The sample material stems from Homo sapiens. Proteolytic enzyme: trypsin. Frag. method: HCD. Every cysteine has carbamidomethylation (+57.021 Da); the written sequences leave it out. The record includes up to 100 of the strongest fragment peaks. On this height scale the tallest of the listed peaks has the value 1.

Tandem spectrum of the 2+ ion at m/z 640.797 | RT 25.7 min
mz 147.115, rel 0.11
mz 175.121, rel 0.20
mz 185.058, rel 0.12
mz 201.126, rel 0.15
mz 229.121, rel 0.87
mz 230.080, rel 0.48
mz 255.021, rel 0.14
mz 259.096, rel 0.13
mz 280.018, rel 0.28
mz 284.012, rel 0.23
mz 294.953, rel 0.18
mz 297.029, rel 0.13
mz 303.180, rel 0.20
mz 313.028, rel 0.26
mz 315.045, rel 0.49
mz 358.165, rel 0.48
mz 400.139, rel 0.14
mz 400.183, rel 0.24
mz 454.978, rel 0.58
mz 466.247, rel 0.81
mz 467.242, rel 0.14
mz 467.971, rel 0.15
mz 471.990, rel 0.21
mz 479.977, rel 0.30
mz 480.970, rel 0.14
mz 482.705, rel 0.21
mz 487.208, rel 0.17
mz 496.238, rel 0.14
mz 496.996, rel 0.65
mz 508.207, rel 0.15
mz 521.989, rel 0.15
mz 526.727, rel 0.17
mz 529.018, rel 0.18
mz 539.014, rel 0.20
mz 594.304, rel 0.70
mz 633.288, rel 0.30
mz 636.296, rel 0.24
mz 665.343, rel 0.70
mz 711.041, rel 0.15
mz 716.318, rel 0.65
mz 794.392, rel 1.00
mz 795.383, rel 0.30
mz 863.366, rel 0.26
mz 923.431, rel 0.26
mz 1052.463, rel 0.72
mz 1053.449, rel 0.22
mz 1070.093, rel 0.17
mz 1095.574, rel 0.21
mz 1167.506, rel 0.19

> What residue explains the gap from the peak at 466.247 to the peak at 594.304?
The difference is 128.057, which corresponds to glutamine (Q), residue mass 128.059.

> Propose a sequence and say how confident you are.
LDQ(+0.98)EEAQYQR
Estimated confidence: 0.99

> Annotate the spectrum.
175.121,y1
201.126,a2
229.121,b2
259.096,internal Q(+0.98)E
303.180,y2
358.165,b3
466.247,y3
487.208,b4
594.304,y4
665.343,y5
794.392,y6
923.431,y7
1052.463,y8
1167.506,y9

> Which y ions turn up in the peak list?
y1, y2, y3, y4, y5, y6, y7, y8 and y9.

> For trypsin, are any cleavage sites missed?
No missed sites.

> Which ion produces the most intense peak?
m/z 794.392: y6, the last 6 residues (EAQYQR), charge 1+.